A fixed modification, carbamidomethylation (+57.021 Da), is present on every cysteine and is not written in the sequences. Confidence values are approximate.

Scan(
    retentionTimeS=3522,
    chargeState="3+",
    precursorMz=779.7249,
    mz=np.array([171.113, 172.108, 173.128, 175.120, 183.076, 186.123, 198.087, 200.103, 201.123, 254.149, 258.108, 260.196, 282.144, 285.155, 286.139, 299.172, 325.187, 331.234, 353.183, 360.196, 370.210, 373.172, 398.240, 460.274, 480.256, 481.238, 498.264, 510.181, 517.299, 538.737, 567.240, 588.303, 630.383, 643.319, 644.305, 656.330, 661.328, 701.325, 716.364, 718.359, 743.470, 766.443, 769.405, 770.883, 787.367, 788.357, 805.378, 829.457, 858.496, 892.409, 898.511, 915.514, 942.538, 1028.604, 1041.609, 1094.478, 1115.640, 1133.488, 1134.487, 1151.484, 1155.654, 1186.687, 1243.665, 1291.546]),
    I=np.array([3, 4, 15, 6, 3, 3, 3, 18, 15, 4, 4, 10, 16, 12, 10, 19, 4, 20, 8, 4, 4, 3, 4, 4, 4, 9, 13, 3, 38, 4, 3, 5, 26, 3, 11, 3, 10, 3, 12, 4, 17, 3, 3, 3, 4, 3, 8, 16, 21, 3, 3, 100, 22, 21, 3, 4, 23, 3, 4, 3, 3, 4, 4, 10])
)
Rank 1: QAVAQYGSSDSGASLGDILGEALK [0.99]
Molecular formula: C99H161N27O38
Calculated monoisotopic mass: 2336.1496 Da
Cleavages seen: 20 of 23
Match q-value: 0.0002
Stretches of unproven order: Q1-A2, D10-S11, L23-K24
Annotated peaks:
ion	m/z
y9	915.514
y5	517.299
y6	630.383
y11	1115.640
y10	1028.604
y8	858.496
y3	331.234
b3	299.172
b2	200.103
y7	743.470
b3-NH3	282.144
int(SL)	201.123
int(SL-CO)	173.128
b5	498.264
b6-NH3	644.305
b6	661.328
b14-H2O	1291.546
int(LGD)	286.139
y2	260.196
b5-NH3	481.238
b4-NH3	353.183
b8	805.378
b7	718.359
y4	460.274
b5-H2O	480.256
y13	1243.665
b11	1094.478
b4	370.210
int(GEA)	258.108
a2	172.108
b12-NH3	1134.487
b8-H2O	787.367
y12	1186.687
b6-H2O	643.319
b12	1151.484
b9	892.409
b12-H2O	1133.488
b7-NH3	701.325
int(AV)	171.113
int(SLGD)	373.172
b2-NH3	183.076
b8-NH3	788.357

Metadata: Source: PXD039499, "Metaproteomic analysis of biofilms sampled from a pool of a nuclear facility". Conditions of this sample: organism: biofilm bacterial community (Sphingomonas, Caulobacter, Acidovorax); material: biofilm scraped from pool wall; setting: storage pool for radioactive materials in a nuclear facility. Digestion enzyme: trypsin. Tandem mass spectra were obtained on Q Exactive HF.